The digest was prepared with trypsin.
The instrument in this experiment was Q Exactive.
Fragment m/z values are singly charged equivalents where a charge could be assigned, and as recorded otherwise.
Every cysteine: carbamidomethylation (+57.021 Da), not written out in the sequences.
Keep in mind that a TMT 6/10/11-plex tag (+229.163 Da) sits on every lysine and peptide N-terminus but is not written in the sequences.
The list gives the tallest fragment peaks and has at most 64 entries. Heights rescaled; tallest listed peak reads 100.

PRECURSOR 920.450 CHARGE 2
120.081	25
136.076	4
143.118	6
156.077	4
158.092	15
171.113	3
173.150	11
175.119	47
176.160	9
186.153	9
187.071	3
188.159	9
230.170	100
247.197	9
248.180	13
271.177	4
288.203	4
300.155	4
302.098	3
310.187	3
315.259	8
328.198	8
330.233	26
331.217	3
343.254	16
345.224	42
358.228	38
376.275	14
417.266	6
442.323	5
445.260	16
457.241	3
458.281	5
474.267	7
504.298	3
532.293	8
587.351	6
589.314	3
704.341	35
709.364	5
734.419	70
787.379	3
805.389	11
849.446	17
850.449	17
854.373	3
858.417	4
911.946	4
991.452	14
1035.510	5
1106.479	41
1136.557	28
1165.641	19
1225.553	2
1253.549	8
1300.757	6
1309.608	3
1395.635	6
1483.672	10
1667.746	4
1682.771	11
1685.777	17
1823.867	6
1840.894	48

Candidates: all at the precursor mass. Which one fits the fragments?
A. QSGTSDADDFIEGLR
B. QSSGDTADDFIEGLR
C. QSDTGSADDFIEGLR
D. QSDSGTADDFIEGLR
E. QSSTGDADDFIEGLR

Best fit: B

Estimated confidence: secure
Peaks accounted for: {"immonium F": 120.081, "internal GL-CO": 143.118, "y1-NH3": 158.092, "internal GL": 171.113, "y1": 175.119, "internal AD": 187.071, "intact tag": 230.170, "y2-NH3": 271.177, "y2": 288.203, "internal IEG": 300.155, "internal ADD": 302.098, "y3-NH3": 328.198, "a1": 330.233, "y3": 345.224, "b1": 358.228, "a2": 417.266, "b2": 445.260, "y4-NH3": 457.241, "y4": 474.267, "a3": 504.298, "b3": 532.293, "y5": 587.351, "b4": 589.314, "b5": 704.341, "y6": 734.419, "b6-H2O": 787.379, "b6": 805.389, "y7": 849.446, "y7 isotope": 850.449, "b7-H2O": 858.417, "b8": 991.452, "y9": 1035.510, "b9": 1106.479, "y10": 1136.557, "a10": 1225.553, "b10": 1253.549, "y13": 1395.635}